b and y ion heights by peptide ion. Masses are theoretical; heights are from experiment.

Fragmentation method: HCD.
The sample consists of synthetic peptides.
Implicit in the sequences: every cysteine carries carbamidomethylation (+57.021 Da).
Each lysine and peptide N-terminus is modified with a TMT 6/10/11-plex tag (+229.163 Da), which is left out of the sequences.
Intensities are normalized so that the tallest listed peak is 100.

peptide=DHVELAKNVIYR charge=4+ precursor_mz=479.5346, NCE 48
'175.12': 22 y(1)
'241.63': 17 b(2)(2+)
'291.17': 4 b(3)(2+)
'338.18': 7 y(2)
'345.20': 100 b(1)
'355.69': 8 b(4)(2+)
'451.27': 6 y(3)
'482.26': 72 b(2)
'511.32': 2 y(6)(2+)
'546.84': 3 y(7)(2+)
'550.33': 3 y(4)
'581.32': 4 b(3)
'603.38': 2 y(8)(2+)
'664.38': 3 y(5)
'710.37': 4 b(4)

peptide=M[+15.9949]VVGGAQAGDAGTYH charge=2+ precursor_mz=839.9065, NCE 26
'156.08': 100 y(1)
'319.14': 52 y(2)
'377.21': 13 b(1)
'420.19': 11 y(3)
'476.27': 15 b(2)
'477.21': 21 y(4)
'548.25': 59 y(5)
'575.34': 22 b(3)
'632.36': 6 b(4)
'663.27': 7 y(6)
'689.39': 6 b(5)
'720.29': 12 y(7)
'760.42': 13 b(6)
'791.33': 15 y(8)
'888.48': 18 b(7)
'919.39': 3 y(9)
'959.52': 15 b(8)
'1016.54': 6 b(9)
'1047.45': 3 y(11)
'1104.47': 10 y(12)
'1131.57': 37 b(10)
'1202.60': 12 b(11)
'1259.63': 8 b(12)
'1302.61': 5 y(14)
'1360.67': 18 b(13)
'1523.74': 18 b(14)

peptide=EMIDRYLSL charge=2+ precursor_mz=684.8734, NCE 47
'132.10': 18 y(1)
'219.13': 25 y(2)
'332.22': 6 y(3)
'359.21': 100 b(1)
'437.74': 23 b(5)(2+)
'490.25': 99 b(2)
'603.34': 42 b(3)
'651.38': 27 y(5)
'718.36': 76 b(4)
'766.41': 9 y(6)
'879.49': 5 y(7)
'1010.53': 7 y(8)

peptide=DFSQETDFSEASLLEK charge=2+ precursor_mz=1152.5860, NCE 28
'345.20': 52 b(1)
'376.28': 85 y(1)
'492.27': 25 b(2)
'505.32': 46 y(2)
'579.30': 22 b(3)
'618.40': 44 y(3)
'707.36': 27 b(4)
'731.49': 18 y(4)
'818.52': 24 y(5)
'836.40': 47 b(5)
'889.56': 34 y(6)
'937.45': 18 b(6)
'1018.60': 15 y(7)
'1052.47': 100 b(7)
'1105.63': 30 y(8)
'1199.54': 29 b(8)
'1252.70': 75 y(9)
'1286.57': 9 b(9)
'1367.73': 17 y(10)
'1415.62': 19 b(10)
'1468.77': 20 y(11)
'1486.65': 11 b(11)
'1573.69': 6 b(12)
'1597.82': 10 y(12)
'1686.77': 6 b(13)
'1725.87': 4 y(13)
'1799.85': 6 b(14)
'1812.91': 5 y(14)
'1928.90': 8 b(15)
'1959.97': 3 y(15)

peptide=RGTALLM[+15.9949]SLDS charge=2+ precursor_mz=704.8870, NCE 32
'106.05': 1 y(1)
'221.08': 15 y(2)
'334.16': 3 y(3)
'364.73': 8 b(5)(2+)
'386.27': 5 b(1)
'421.19': 2 y(4)
'421.28': 20 b(6)(2+)
'494.79': 32 b(7)(2+)
'538.31': 43 b(8)(2+)
'544.34': 1 b(3)
'568.23': 2 y(5)
'594.85': 23 b(9)(2+)
'615.38': 5 b(4)
'652.37': 100 b(10)(2+)
'728.46': 12 b(5)
'841.55': 13 b(6)
'988.58': 4 b(7)
'1075.61': 4 b(8)

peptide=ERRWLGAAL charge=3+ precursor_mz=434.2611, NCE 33
'132.10': 80 y(1)
'203.14': 26 y(2)
'258.16': 2 b(2)(2+)
'336.21': 7 b(3)(2+)
'359.21': 10 b(1)
'429.25': 4 b(4)(2+)
'471.79': 9 y(8)(2+)
'485.79': 3 b(5)(2+)
'514.30': 41 b(6)(2+)
'515.31': 9 b(2)
'549.82': 100 b(7)(2+)
'585.34': 50 b(8)(2+)

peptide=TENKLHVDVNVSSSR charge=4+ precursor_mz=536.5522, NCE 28
'175.12': 2 y(1)
'349.18': 5 y(3)
'394.57': 47 b(6)(3+)
'427.60': 20 b(7)(3+)
'436.22': 38 y(4)
'460.26': 2 b(2)
'465.94': 100 b(8)(3+)
'466.28': 69 b(4)(2+)
'481.75': 2 y(9)(2+)
'498.96': 27 b(9)(3+)
'522.83': 56 b(5)(2+)
'535.28': 18 y(5)
'536.98': 56 b(10)(3+)
'550.28': 5 y(10)(2+)
'570.00': 18 b(11)(3+)
'591.36': 36 b(6)(2+)
'599.01': 2 b(12)(3+)
'640.89': 4 b(7)(2+)
'649.33': 27 y(6)
'698.40': 9 b(8)(2+)
'747.94': 4 b(9)(2+)
'748.39': 11 y(7)
'804.96': 5 b(10)(2+)
'863.42': 20 y(8)
'962.49': 5 y(9)

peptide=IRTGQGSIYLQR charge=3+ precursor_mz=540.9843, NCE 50
'175.12': 100 y(1)
'250.18': 5 b(2)(2+)
'300.71': 1 b(3)(2+)
'303.18': 18 y(2)
'329.22': 5 b(4)(2+)
'343.25': 29 b(1)
'416.26': 21 y(3)
'421.76': 15 b(6)(2+)
'465.27': 40 b(7)(2+)
'499.36': 1 b(2)
'521.81': 6 b(8)(2+)
'579.32': 29 y(4)
'657.42': 12 b(4)
'692.41': 7 y(5)
'779.44': 5 y(6)
'785.48': 3 b(5)
'836.46': 9 y(7)
'842.50': 6 b(6)
'929.54': 15 b(7)
'964.52': 1 y(8)
'1021.54': 7 y(9)
'1042.62': 2 b(8)
'1122.59': 3 y(10)

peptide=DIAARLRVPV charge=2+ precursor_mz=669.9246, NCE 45
'118.09': 3 y(1)
'215.14': 73 y(2)
'314.21': 5 y(3)
'345.20': 100 b(1)
'370.25': 4 y(6)(2+)
'378.73': 9 b(5)(2+)
'441.29': 4 y(8)(2+)
'458.28': 27 b(2)
'470.31': 9 y(4)
'497.83': 36 y(9)(2+)
'513.32': 18 b(7)(2+)
'529.32': 33 b(3)
'583.39': 8 y(5)
'600.36': 20 b(4)
'611.39': 5 b(9)(2+)
'756.46': 4 b(5)
'869.54': 6 b(6)
'881.57': 3 y(8)
'994.65': 10 y(9)

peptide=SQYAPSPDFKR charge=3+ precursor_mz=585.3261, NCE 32
'175.12': 14 y(1)
'266.69': 2 y(2)(2+)
'317.20': 7 b(1)
'340.23': 100 y(3)(2+)
'445.26': 16 b(2)
'446.27': 10 y(5)(2+)
'538.31': 16 y(7)(2+)
'573.83': 10 y(8)(2+)
'608.32': 24 b(3)
'655.36': 9 y(9)(2+)
'679.36': 37 b(4)
'719.39': 10 y(10)(2+)
'790.43': 17 b(10)(2+)
'794.47': 1 y(4)
'863.45': 11 b(6)
'891.52': 4 y(5)
'978.56': 3 y(6)
'1075.53': 28 b(8)
'1146.65': 2 y(8)

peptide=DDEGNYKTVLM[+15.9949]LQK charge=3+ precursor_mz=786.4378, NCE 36
'345.20': 36 b(1)
'376.28': 67 y(1)
'460.22': 78 b(2)
'504.33': 52 y(2)
'589.27': 27 b(3)
'617.42': 50 y(3)
'640.83': 67 b(7)(2+)
'646.29': 9 b(4)
'691.35': 83 b(8)(2+)
'740.89': 100 b(9)(2+)
'760.33': 24 b(5)
'764.45': 14 y(4)
'797.43': 83 b(10)(2+)
'799.49': 3 y(9)(2+)
'870.95': 16 b(11)(2+)
'877.54': 14 y(5)
'885.02': 4 y(11)(2+)
'923.39': 19 b(6)
'927.49': 6 b(12)(2+)
'949.54': 7 y(12)(2+)
'976.61': 7 y(6)
'991.52': 8 b(13)(2+)
'1007.06': 5 y(13)(2+)
'1077.65': 6 y(7)
'1280.65': 6 b(7)
'1381.70': 4 b(8)
'1480.77': 5 b(9)
'1593.85': 4 b(10)
'1982.03': 4 b(13)

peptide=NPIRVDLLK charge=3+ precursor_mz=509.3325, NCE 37
'344.21': 38 b(1)
'355.73': 17 b(4)(2+)
'376.28': 37 y(1)
'405.26': 2 b(5)(2+)
'441.27': 5 b(2)
'462.78': 100 b(6)(2+)
'486.82': 2 y(6)(2+)
'489.36': 32 y(2)
'519.32': 8 b(7)(2+)
'543.37': 1 y(7)(2+)
'554.35': 11 b(3)
'575.86': 5 b(8)(2+)
'591.89': 27 y(8)(2+)
'602.44': 54 y(3)
'717.47': 17 y(4)
'816.54': 11 y(5)
'924.55': 3 b(6)
'1037.63': 1 b(7)
'1150.71': 1 b(8)

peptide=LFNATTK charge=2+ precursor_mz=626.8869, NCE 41
'343.25': 100 b(1)
'376.28': 73 y(1)
'477.32': 36 y(2)
'490.32': 34 b(2)
'578.37': 32 y(3)
'604.37': 56 b(3)
'649.41': 22 y(4)
'675.40': 26 b(4)
'763.45': 20 y(5)
'776.45': 13 b(5)
'877.50': 9 b(6)
'910.52': 27 y(6)

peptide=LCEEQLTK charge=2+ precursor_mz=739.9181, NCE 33
'343.25': 100 b(1)
'376.28': 96 y(1)
'477.32': 86 y(2)
'503.28': 37 b(2)
'590.41': 46 y(3)
'632.33': 43 b(3)
'718.47': 44 y(4)
'761.37': 58 b(4)
'847.51': 32 y(5)
'889.43': 46 b(5)
'976.55': 17 y(6)
'1002.51': 33 b(6)
'1103.56': 19 b(7)
'1136.58': 43 y(7)